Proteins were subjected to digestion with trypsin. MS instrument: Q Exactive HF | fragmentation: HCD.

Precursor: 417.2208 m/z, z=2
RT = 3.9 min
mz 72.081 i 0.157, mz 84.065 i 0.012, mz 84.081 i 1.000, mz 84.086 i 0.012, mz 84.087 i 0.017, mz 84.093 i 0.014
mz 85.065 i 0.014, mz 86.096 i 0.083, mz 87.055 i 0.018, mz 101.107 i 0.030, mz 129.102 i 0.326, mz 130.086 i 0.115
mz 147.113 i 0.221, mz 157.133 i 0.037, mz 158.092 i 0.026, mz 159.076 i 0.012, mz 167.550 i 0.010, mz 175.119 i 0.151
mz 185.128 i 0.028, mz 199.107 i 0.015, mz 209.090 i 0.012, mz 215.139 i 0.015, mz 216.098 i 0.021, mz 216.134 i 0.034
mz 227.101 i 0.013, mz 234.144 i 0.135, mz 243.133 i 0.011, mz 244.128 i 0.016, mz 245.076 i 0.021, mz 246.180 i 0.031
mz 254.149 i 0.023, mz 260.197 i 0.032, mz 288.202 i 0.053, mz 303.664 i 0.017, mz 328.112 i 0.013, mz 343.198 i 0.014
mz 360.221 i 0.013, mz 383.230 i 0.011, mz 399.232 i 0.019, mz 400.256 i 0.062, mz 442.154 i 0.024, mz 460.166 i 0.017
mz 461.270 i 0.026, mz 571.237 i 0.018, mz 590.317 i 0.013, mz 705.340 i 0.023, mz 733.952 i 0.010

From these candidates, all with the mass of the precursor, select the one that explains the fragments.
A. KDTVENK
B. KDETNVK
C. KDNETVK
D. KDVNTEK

B, namely KDETNVK.

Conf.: secure
Fragment matches:
y1 147.113
y2 246.180
y3 360.221
y4 461.270
y5 590.317
y6 705.340
b2 244.128
y1-H2O 129.102
y1-NH3 130.086
y3-NH3 343.198
b2-NH3 227.101
b5-NH3 571.237
a1 101.107
a2 216.134
int DETN 460.166
imm V 72.081
imm K-NH3 84.081
imm N 87.055